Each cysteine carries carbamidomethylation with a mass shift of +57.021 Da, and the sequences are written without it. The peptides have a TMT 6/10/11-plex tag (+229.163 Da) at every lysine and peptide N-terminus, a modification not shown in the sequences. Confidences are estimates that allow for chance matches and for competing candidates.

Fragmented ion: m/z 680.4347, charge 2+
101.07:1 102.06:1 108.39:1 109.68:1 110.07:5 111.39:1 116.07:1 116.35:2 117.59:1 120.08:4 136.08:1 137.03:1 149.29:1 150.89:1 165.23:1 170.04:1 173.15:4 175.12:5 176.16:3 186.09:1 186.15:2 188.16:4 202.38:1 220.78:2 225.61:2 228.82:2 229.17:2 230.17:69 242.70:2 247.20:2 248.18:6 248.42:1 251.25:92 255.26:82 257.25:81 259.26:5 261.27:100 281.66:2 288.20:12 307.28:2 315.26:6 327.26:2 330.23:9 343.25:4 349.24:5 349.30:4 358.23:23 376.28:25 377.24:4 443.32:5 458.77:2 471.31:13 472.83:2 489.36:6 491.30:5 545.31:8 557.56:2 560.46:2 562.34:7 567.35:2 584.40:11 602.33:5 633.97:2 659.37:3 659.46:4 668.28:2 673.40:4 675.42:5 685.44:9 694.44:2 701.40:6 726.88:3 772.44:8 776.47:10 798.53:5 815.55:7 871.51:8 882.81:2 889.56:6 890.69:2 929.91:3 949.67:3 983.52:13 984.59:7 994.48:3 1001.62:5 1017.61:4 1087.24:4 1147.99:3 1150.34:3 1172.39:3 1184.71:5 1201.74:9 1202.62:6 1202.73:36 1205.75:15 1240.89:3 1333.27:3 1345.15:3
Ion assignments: y1 +K (376.28), y2 +D (491.30), y3 +A (562.34), y4 +L (675.42), y5 +T (776.47), y6 +L (889.56), b1 +Q (358.23), b2 +I (471.31), b3 +L (584.40), b4 +T (685.44), b5 +L (798.53), b7 +AD (984.59), y3-NH3 (545.31), a1 (330.23), a2 (443.32), Imm-Q (101.07), tag ion (230.17)
Putative IDs:
  QILTLADK | 0.99
Formula: C56[13C]8H112N12[15N]2O17; Calculated mass: 1358.8539 Da; Explained intensity: 25%; Bond coverage: 7 of 7; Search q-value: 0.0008; Neutral mass: 1358.855 Da; Residues whose order the peaks leave open: none

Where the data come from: The origin of the sample is Mytilus galloprovincialis. The sample: run type: fraction series; material: gills; mixed conditions: control, solvent control (acetone) and TDCPP 10 µg/L at 7 and 28 days; extract: high pH reversed-phase peptide fraction; fraction: fraction 6. Digestion of the proteins employed trypsin. The peptides were measured on LTQ Orbitrap Elite.